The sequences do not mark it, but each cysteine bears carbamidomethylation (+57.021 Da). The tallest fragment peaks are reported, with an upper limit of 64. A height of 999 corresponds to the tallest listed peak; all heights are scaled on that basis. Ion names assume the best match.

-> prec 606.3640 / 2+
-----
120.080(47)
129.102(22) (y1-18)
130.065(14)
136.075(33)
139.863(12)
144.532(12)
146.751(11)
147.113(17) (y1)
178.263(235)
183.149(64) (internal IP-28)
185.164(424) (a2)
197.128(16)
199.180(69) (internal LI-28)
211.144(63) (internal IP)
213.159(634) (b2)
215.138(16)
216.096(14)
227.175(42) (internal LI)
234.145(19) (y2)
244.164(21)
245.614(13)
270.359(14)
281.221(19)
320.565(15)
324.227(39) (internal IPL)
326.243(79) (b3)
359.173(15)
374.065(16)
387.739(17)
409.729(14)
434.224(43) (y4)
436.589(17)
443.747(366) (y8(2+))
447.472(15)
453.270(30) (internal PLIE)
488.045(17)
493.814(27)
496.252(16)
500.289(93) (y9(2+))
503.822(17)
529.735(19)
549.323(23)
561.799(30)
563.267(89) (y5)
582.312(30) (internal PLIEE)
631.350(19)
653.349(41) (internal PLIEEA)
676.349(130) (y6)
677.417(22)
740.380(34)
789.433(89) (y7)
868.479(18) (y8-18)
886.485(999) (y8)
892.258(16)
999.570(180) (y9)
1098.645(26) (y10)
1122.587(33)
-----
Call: IVIPLIEEASK
Probability correct: 99%
Molecular formula: C56H98N12O17
Theoretical neutral mass: 1210.7173 Da
Mass error: -3.2 ppm
Protein: Phosphodiesterase (PDE1A, A0A8I5N413)
Protein positions: 423-433

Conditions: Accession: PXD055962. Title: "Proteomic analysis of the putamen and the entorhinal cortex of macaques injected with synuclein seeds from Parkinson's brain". Sample conditions: organism: Papio (baboon). The proteins underwent trypsin digestion. Instrument: Orbitrap Fusion Lumos; fragmentation: HCD.